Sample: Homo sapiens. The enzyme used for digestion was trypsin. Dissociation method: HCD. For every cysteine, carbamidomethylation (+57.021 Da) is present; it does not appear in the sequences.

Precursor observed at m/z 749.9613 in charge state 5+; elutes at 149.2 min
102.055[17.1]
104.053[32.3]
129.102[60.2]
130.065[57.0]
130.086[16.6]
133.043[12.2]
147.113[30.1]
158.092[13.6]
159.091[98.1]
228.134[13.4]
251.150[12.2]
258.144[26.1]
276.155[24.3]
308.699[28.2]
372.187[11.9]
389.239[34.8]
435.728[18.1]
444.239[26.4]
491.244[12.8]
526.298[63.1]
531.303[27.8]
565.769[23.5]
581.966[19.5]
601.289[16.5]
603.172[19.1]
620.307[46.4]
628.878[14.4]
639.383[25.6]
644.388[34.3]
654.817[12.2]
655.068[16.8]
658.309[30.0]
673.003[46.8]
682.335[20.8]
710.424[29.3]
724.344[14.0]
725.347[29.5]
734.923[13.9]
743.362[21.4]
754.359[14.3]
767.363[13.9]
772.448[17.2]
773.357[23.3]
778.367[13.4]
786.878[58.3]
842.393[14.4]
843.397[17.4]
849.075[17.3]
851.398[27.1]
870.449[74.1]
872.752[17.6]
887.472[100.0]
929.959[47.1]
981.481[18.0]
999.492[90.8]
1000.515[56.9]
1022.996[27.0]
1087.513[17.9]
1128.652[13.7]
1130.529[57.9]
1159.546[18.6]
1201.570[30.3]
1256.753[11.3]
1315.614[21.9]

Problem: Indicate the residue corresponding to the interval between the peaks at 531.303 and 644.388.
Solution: Difference 113.085, in line with leucine or isoleucine (L/I) (residue mass 113.084).

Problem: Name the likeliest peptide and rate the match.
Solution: GGRIFLQDIKKPDCDDWESGLNAMECALHLEK
Confidence in the match: near certain, 99%
Lower-ranked matches: n/a

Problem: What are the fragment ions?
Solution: 147.113 y1 +K, 276.155 y2 +E, 389.239 y3 +L, 526.298 y4 +H, 639.383 y5 +L, 710.424 y6 +A, 870.449 y7 +C, 435.728 y7 2+, 999.492 y8 +E, 1130.529 y9 +M, 565.769 y9 2+, 1201.570 y10 +A, 601.289 y10 2+, 1315.614 y11 +N, 658.309 y11 2+, 743.362 y13 2+ +GL, 786.878 y14 2+ +S, 851.398 y15 2+ +E, 531.303 b5, 644.388 b6 +L, 772.448 b7 +Q, 887.472 b8 +D, 444.239 b8 2+, 1128.652 b10 +IK, 1256.753 b11 +K, 628.878 b11 2+, 734.923 b13 2+ +PD, 581.966 b15 3+ +CD, 929.959 b16 2+ +D, 620.307 b16 3+, 1022.996 b17 2+ +W, 682.335 b17 3+, 1087.513 b18 2+ +E, 725.347 b18 3+, 754.359 b19 3+ +S, 1159.546 b20 2+ +G, 849.075 b22 3+ +LN, 872.752 b23 3+ +A, 129.102 y1-H2O, 130.086 y1-NH3, 258.144 y2-H2O, 981.481 y8-H2O, 491.244 y8-H2O 2+, 778.367 y14-NH3 2+, 842.393 y15-H2O 2+, 228.134 internal LN, 251.150 internal LH, 372.187 internal SGLN, 603.172 internal PDCDD, 102.055 immonium E, 104.053 immonium M, 133.043 immonium C(cam), 159.091 immonium W